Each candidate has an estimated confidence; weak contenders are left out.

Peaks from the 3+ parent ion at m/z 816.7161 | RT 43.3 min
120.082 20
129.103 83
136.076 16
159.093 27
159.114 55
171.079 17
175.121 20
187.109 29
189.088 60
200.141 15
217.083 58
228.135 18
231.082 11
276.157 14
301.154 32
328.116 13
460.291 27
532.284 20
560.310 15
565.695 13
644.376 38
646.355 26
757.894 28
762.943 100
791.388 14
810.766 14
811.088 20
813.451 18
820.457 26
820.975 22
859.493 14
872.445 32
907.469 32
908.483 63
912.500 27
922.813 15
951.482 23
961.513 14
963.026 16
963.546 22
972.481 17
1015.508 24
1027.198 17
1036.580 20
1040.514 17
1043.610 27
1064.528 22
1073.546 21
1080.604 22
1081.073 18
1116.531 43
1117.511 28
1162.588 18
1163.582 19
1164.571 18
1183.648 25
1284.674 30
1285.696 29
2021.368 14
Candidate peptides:
1. SESDSEALDAEMFKYVADSVVR | very likely
PTMs: none
Elemental formula: C104H162N26O40S
Mass error: +4.2 ppm
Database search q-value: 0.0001
Protein match: FAD dependent oxidoreductase (DEACI_1284, A0A8S0WX01)
Organism: Acididesulfobacillus acetoxydans
Observed mass: 2447.126 Da
Peak assignments: {"120.082": "imm(F)", "136.076": "imm(Y)", "175.121": "y1", "189.088": "a2", "217.083": "b2", "460.291": "y4", "646.355": "y6", "757.894": "y13^2+", "907.469": "y16^2+", "908.483": "y8", "1015.508": "y18^2+", "1036.580": "y9", "1116.531": "y20^2+", "1183.648": "y10"}

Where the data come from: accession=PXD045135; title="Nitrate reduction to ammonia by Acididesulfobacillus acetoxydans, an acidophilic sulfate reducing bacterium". The sample was obtained from Acididesulfobacillus acetoxydans. Proteolytic enzyme: trypsin. Spectra were acquired by HCD fragmentation; the instrument was Orbitrap Exploris 480.